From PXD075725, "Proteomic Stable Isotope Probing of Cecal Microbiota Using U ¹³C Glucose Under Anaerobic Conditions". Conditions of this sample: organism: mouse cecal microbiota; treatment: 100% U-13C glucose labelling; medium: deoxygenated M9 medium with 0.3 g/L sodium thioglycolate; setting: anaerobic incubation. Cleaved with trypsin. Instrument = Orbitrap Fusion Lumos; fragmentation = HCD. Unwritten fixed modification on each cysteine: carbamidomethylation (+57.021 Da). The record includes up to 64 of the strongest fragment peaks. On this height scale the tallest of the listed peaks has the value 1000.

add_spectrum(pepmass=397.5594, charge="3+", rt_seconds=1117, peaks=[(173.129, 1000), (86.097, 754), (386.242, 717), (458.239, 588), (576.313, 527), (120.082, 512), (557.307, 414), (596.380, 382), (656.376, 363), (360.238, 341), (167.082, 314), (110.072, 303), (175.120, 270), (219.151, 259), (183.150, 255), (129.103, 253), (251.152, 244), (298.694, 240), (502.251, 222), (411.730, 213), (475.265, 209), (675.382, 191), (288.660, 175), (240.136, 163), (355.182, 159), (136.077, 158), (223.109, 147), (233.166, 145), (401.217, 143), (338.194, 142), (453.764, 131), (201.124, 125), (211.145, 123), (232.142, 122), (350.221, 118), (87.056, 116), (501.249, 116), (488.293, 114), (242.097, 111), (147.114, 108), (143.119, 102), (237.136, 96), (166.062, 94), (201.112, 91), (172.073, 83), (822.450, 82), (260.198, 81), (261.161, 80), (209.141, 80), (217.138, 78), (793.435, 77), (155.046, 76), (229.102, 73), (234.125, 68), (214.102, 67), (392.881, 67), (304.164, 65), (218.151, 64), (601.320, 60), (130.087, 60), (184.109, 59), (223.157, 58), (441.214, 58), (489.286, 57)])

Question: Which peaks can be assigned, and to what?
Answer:
imm. L/I: 86.097
a1: 87.056
imm. H: 110.072
b2-NH3: 155.046
b2: 172.073
y1: 175.120
y3++: 201.112
y2: 304.164
int(IHV): 350.221
y3: 401.217
y4-NH3: 441.214
y8++: 453.764
y4: 458.239
y5: 557.307
y6: 656.376
y7: 793.435

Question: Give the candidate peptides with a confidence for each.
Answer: NGIIHVVGPER
ID confidence: 99%
Alternatives: n/a

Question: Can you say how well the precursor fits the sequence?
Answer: The mass error is -0.3 ppm, as the calculated m/z is 397.5595.

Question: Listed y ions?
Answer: y1, y2, y3, y4, y5, y6, y7 and y8.